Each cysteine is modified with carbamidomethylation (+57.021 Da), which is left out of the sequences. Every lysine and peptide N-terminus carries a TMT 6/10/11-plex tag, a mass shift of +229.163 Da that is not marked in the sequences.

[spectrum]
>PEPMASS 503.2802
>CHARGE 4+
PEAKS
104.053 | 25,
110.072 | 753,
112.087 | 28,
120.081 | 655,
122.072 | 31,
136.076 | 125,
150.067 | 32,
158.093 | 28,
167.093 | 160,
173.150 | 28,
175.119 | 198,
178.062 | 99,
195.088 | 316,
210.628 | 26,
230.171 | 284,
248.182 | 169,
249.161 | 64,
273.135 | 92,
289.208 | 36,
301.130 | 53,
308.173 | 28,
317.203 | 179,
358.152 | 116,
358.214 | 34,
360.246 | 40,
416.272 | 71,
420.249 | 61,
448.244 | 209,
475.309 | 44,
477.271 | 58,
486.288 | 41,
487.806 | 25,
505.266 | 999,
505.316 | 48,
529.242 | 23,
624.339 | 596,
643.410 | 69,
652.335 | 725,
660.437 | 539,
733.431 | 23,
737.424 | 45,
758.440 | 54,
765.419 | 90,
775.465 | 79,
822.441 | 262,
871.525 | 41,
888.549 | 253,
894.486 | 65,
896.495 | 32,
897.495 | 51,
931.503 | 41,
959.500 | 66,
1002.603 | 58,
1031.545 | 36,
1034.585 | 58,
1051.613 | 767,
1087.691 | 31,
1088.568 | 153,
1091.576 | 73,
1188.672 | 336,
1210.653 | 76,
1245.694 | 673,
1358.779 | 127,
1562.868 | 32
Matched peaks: immonium M 104.05, immonium H 110.07, immonium R-NH3 112.09, immonium F 120.08, immonium Y 136.08, y1-NH3 158.09, int GH-CO 167.09, y1 175.12, int GH 195.09, whole tag 230.17, int HY-CO 273.14, a1 289.21, int HY 301.13, int IGH 308.17, b1 317.20, int GHY 358.15, a2 420.25, b2 448.24, a3 477.27, b3 505.27, int HYLD 529.24, a4 624.34, y3-NH3 643.41, b4 652.34, y3 660.44, a5 737.42, y4-NH3 758.44, b5 765.42, y4 775.47, b6 822.44, y5-NH3 871.53, y5 888.55, a7 931.50, b7 959.50, y6-NH3 1034.59, y6 1051.61, y7 1188.67, y8 1245.69, y9 1358.78, y11 1562.87
ID: SMGFIGHYLDQKR
Match probability: 99%
Could also be: -
Theoretical neutral mass: 2009.0922 Da
Error: -0.3 ppm
Intensity explained: 87%
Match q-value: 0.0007
Protein match: ATP-citrate synthase (ACLY, P53396)
Protein positions: 1066-1078
Organism: Homo sapiens

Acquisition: Sample: Homo sapiens. The sample: strain: iPSC line with NKX2-1 GFP and SFTPC tdTomato reporters; material: iPSC-derived alveolar epithelial type 2 cells; genotype: doxycycline-inducible KRAS G12D in AAVS1; extract: whole proteome; tmt mix: doxycycline vs vehicle. Digested with trypsin. Note that the instrument was Q Exactive HF-X. Peaks come from MaxQuant's processed lists, in which most multiply charged fragments are given as 1+.